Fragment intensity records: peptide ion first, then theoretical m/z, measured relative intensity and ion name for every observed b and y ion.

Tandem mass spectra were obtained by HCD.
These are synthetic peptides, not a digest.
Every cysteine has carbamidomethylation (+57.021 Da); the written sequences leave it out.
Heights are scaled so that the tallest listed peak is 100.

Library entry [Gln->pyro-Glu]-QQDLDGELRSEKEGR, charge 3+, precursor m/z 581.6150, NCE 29
175.119 1 = y1+
232.140 6 = y2+
240.098 18 = b2+
245.143 1 = y4++
355.125 32 = b3+
361.183 2 = y3+
431.230 6 = y7++
468.209 5 = b4+
487.773 16 = y8++
489.278 3 = y4+
552.294 4 = y9++
580.805 81 = y10++
583.236 3 = b5+
638.318 100 = y11++
694.860 23 = y12++
705.353 2 = y6+
752.374 40 = y13++
756.352 1 = b13++

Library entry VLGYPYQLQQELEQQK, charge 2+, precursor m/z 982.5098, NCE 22
147.113 3 = y1+
213.160 7 = b2+
270.181 12 = b3+
275.171 5 = y2+
403.230 9 = y3+
433.245 26 = b4+
530.297 2 = b5+
532.273 8 = y4+
645.357 5 = y5+
693.361 5 = b6+
766.391 100 = y12++
774.399 6 = y6+
821.419 7 = b7+
847.923 16 = y13++
876.434 40 = y14++
902.458 8 = y7+
932.976 6 = y15++
934.503 8 = b8+
1030.516 12 = y8+
1062.562 6 = b9+
1143.600 11 = y9+
1190.620 2 = b10+
1271.659 5 = y10+
1319.663 3 = b11+
1432.747 3 = b12+
1434.722 3 = y11+
1531.775 29 = y12+
1561.790 3 = b13+

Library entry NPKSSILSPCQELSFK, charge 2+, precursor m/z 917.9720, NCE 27
147.113 15 = y1+
212.103 11 = b2+
294.181 9 = y2+
340.198 15 = b3+
381.213 22 = y3+
414.235 5 = b8++
427.230 16 = b4+
494.297 12 = y4+
514.262 9 = b5+
627.346 25 = b6+
740.430 32 = b7+
812.424 100 = y14++
827.462 24 = b8+
844.919 7 = b15++
860.951 42 = y15++
911.429 5 = y7+
1008.482 70 = y8+
1084.546 5 = b10+
1095.514 81 = y9+
1208.598 71 = y10+
1321.682 21 = y11+
1408.714 34 = y12+
1454.731 10 = b13+
1495.746 60 = y13+
1623.841 9 = y14+

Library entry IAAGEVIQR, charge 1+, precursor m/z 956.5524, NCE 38
175.119 100 = y1+
185.128 38 = b2+
256.166 14 = b3+
303.178 20 = y2+
313.187 18 = b4+
416.262 14 = y3+
442.230 61 = b5+
515.330 45 = y4+
541.298 45 = b6+
654.382 5 = b7+
701.394 6 = y6+
772.431 11 = y7+
843.468 6 = y8+

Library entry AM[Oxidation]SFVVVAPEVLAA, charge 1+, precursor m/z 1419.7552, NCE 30
219.080 22 = b2+
306.112 14 = b3+
453.180 19 = b4+
552.249 68 = b5+
599.340 69 = y6+
651.317 100 = b6+
670.377 29 = y7+
750.385 46 = b7+
821.423 38 = b8+

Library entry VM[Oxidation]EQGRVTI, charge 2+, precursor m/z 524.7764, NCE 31
132.102 6 = y1+
233.150 10 = y2+
247.111 22 = b2+
359.171 7 = b6++
376.154 6 = b3+
408.705 4 = b7++
459.229 4 = b8++
475.242 11 = y8++
488.319 2 = y4+
545.341 25 = y5+
673.399 30 = y6+
717.335 8 = b6+
802.442 100 = y7+
816.403 4 = b7+
917.451 3 = b8+
949.477 13 = y8+

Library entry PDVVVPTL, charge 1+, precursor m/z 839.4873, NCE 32
213.087 31 = b2+
233.150 5 = y2+
312.155 100 = b3+
330.202 25 = y3+
411.224 90 = b4+
429.271 6 = y4+
510.292 12 = b5+
607.345 1 = b6+

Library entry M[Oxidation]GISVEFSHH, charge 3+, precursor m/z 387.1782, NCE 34
147.071 1 = y2++
156.077 100 = y1+
190.587 3 = y3++
205.064 26 = b2+
264.122 8 = y4++
293.136 19 = y2+
318.148 47 = b3+
378.177 2 = y6++
380.168 39 = y3+
405.180 12 = b4+
504.249 2 = b5+
527.236 29 = y4+
656.279 15 = y5+
842.379 3 = y7+